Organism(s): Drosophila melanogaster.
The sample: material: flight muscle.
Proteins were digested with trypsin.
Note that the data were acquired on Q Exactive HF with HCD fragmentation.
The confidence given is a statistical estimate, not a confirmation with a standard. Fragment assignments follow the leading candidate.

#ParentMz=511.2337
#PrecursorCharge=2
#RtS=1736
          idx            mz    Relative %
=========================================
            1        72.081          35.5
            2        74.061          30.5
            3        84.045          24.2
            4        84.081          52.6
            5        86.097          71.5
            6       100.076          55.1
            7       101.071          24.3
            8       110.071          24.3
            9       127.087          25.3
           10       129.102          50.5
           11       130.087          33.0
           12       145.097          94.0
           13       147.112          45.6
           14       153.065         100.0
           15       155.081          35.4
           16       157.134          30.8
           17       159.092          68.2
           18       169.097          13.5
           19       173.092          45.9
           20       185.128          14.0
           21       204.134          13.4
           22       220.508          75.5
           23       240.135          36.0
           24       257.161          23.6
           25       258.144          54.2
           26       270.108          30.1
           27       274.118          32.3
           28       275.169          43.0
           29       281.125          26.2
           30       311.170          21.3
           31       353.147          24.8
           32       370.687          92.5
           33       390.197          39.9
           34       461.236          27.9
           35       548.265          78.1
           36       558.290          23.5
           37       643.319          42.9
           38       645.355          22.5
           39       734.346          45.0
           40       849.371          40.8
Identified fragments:
147.112 → y1 +K
275.169 → y2 +Q
390.197 → y3 +D
461.236 → y4 +A
548.265 → y5 +S
734.346 → y6 +W
849.371 → y7 +D
173.092 → b2 +AT
129.102 → y1-H2O
130.087 → y1-NH3
257.161 → y2-H2O
258.144 → y2-NH3
155.081 → b2-H2O
270.108 → b3-H2O
145.097 → a2
274.118 → int(WS)
74.061 → T immonium
84.045 → Q-NH3 immonium
84.081 → K-NH3 immonium
101.071 → Q immonium
159.092 → W immonium
Proposed peptide: ATDWSADQK (confidence 99%)
Chemical formula: C43H64N12O17
Calculated mass: 1020.4512 Da
Matched intensity: 55%
Cleavages seen: 7 of 8
Order taken from the database: A1-T2